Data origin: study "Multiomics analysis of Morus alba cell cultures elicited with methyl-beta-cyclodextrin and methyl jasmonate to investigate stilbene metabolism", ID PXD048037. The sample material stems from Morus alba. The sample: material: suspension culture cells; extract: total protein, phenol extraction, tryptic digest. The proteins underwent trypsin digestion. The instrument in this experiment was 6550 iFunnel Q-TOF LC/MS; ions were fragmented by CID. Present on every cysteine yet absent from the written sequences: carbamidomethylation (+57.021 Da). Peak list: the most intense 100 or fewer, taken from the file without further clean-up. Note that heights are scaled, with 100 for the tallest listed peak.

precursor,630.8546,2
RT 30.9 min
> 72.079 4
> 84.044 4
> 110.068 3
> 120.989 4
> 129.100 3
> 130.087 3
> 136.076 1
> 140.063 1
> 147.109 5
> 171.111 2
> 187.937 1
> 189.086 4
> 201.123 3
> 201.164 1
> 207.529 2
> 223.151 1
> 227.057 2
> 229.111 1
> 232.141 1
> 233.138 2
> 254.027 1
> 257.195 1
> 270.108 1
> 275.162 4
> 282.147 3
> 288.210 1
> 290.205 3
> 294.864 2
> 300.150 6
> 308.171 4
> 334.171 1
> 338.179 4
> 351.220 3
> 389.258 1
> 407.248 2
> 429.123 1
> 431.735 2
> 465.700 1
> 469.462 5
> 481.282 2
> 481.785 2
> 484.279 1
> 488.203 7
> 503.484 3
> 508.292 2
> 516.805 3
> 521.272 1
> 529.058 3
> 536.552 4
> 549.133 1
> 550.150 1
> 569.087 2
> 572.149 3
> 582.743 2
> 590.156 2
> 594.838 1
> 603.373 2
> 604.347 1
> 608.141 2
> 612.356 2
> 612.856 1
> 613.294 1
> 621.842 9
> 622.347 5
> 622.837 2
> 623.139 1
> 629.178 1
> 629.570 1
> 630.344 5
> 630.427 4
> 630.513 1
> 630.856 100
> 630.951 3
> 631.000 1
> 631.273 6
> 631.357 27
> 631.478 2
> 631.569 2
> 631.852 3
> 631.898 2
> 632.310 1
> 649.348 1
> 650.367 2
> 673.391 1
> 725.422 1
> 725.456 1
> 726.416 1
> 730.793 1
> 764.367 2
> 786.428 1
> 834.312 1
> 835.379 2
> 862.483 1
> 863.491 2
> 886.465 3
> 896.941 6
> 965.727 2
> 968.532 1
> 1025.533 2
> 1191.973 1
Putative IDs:
- EVAVHLHSLGAK - 99%
Modifications: none
Formula: C56H93N17O16
Calculated mass: 1259.6986 Da
Mass error: -3.1 ppm
Matched intensity: 45%
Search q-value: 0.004
Precursor neutral mass: 1259.695 Da
Labelled peaks:
* 630.856 = precursor(2+)
* 621.842 = precursor-18(2+)
* 300.150 = b3
* 622.347 = precursor-18(2+) M+1
* 72.079 = Imm-V
* 84.044 = Imm-E-18
* 308.171 = internal AVH
* 201.123 = a2
* 516.805 = y10(2+)
* 130.087 = y1-17
* 282.147 = b3-18
* 508.292 = y10-17(2+)
* 612.356 = y6
* 481.282 = y9(2+)
* 1025.533 = b10-18
* 862.483 = y8
* 725.422 = y7
* 786.428 = b7
* 968.532 = b9-18